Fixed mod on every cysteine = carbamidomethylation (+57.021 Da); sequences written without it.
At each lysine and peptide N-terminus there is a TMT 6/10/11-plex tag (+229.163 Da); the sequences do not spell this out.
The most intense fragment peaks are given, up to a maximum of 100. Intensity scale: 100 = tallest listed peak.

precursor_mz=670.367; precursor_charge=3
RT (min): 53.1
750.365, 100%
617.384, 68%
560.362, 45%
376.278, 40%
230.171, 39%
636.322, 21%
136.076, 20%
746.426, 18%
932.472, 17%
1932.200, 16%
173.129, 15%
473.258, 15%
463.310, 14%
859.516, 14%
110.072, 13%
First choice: DAGYGGLSLSIEGPSK
Assignment confidence: 99%
Modifications: only the fixed ones
Molecular formula: C83[13C]8H147N19[15N]2O29
Monoisotopic mass: 2008.0883 Da
Explained intensity: 90%
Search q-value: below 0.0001
Measured neutral mass: 2008.079 Da
Order not shown by the fragments: D1-G3, L7-S10
Labelled peaks:
  136.076 imm Y
  230.171 cleaved tag
  376.278 y_1
  463.310 y_2
  473.258 b_3
  560.362 y_3
  617.384 y_4
  636.322 b_4
  746.426 y_5
  750.365 b_6
  859.516 y_6
  932.472 b_8-18

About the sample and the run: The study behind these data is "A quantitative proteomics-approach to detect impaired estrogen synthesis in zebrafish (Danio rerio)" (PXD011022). Sample: Danio rerio. Experimental condition: material: testis; time: 21 days exposure. Cleaved with trypsin. The mass spectrometer was Q Exactive.